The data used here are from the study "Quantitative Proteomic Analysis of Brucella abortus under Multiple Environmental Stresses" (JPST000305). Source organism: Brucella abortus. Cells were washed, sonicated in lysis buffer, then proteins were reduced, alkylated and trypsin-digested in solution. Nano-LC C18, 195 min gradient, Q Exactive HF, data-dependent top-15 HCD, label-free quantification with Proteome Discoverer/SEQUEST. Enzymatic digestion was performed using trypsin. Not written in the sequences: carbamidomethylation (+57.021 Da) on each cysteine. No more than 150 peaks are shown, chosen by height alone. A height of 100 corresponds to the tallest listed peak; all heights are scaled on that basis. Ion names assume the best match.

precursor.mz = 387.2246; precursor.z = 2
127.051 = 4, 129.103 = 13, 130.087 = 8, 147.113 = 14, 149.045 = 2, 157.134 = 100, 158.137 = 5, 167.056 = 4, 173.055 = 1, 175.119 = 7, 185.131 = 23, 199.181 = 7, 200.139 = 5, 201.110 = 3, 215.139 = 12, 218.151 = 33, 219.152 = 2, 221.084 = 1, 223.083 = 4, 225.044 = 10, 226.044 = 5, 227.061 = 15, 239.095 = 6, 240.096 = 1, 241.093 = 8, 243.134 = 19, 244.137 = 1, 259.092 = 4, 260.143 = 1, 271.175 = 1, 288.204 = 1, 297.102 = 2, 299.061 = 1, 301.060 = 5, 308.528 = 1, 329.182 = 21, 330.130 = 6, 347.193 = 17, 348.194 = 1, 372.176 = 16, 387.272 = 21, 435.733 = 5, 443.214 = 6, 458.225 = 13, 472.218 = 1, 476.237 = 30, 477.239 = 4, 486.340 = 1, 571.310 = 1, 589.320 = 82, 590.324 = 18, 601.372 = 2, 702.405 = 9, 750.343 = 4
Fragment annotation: 147.113: y1; 218.151: y2; 347.193: y3; 476.237: y4; 589.320: y5; 702.405: y6; 185.131: b2; 129.103: y1-H2O; 130.087: y1-NH3; 200.139: y2-H2O; 329.182: y3-H2O; 458.225: y4-H2O; 571.310: y5-H2O; 157.134: a2; 215.139: int. LE-CO; 243.134: int. LE; 259.092: int. EE; 330.130: int. EEA; 372.176: int. LEE; 443.214: int. LEEA; 158.137: a2 13C; 219.152: y2 13C; 244.137: int. LE 13C; 348.194: y3 13C; 477.239: y4 13C; 590.324: y5 13C
Plausible peptides: {"ALLEEAK": "confident, 99%"}
Mods: none
Precursor mass error: +2.0 ppm
Explained intensity: 79%
Bonds covered: 6 of 6
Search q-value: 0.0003